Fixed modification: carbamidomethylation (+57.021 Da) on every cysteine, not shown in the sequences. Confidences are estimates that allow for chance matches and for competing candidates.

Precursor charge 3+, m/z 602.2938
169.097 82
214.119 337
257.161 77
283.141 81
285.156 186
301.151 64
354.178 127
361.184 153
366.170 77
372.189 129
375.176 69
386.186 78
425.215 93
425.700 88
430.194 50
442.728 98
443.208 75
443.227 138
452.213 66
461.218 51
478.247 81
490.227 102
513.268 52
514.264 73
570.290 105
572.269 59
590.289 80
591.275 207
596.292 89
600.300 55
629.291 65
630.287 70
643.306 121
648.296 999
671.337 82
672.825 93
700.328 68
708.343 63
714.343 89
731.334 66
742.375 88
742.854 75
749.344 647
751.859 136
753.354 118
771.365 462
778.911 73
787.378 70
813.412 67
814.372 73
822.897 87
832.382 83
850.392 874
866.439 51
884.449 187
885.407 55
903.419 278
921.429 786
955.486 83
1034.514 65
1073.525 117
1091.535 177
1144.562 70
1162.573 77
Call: AAAASAAEAGIATTGTEGER [secure]
Molecular formula: C72H121N23O31
Backbone bonds with an ion: 15 of 19
Protein match: Isoform Rpn10E of 26S proteasome non-ATPase regulatory subunit 4 (PSMD4, P55036-2)
Protein positions: 238-257
Marked peaks: 214.119 = b3, 257.161 = a4, 285.156 = b4, 301.151 = internal AAAS, 354.178 = b5-18, 361.184 = y3, 366.170 = y7-18^2+, 372.189 = b5, 375.176 = y7^2+, 425.215 = b6-18, 425.700 = y8^2+, 443.227 = b6, 452.213 = y9-18^2+, 461.218 = y9^2+, 490.227 = y4, 514.264 = b7, 591.275 = y5, 596.292 = parent-18^3+, 630.287 = y6-18, 643.306 = b8, 648.296 = y6, 672.825 = y14-18^2+, 708.343 = y15-18^2+, 714.343 = b9, 731.334 = y7-18, 749.344 = y7, 751.859 = y16-18^2+, 753.354 = b10-18, 771.365 = b10, 787.378 = y17-18^2+, 822.897 = y18-18^2+, 832.382 = y8-18, 850.392 = y8, 866.439 = b11-18, 884.449 = b11, 903.419 = y9-18, 921.429 = y9, 955.486 = b12, 1034.514 = y10, 1073.525 = y11-18, 1091.535 = y11, 1144.562 = y12-18, 1162.573 = y12

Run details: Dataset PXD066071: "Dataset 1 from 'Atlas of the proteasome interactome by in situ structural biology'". The sample comes from Homo sapiens. The proteins had been digested by trypsin. MS/MS acquired on Orbitrap Eclipse.